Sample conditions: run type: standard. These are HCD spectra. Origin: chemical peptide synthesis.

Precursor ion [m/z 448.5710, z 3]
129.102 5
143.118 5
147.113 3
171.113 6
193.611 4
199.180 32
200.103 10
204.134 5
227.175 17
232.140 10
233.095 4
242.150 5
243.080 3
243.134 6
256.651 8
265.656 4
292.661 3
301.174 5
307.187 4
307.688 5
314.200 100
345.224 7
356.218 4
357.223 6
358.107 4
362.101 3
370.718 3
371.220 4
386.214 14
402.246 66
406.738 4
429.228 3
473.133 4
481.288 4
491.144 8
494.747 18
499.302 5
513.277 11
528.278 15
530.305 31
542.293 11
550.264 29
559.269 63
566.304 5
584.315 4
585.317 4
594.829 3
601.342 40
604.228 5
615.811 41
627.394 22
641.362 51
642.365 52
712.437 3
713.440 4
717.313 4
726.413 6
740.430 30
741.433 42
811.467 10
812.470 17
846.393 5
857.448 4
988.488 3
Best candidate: ILEMDDPRAVGK - near certain
PTMs: none
Calculated monoisotopic mass: 1342.6915 Da
Precursor mass error: -0.2 ppm
Explained intensity: 40%
Bond coverage: 7 of 11
Order not shown by the fragments: P7-V10
Peak assignments:
ion	m/z
y6 2+	314.200
y10 2+	559.269
y11 2+	615.811
a2	199.180
y10-H2O 2+	550.264
y6	627.394
y9 2+	494.747
b2	227.175
int. EMDD	491.144
y2	204.134
y1-H2O	129.102
b6	717.313
b3	356.218
y8	857.448
int. PRAVG	481.288
int. MDD	362.101
y8 2+	429.228
y9	988.488
y1	147.113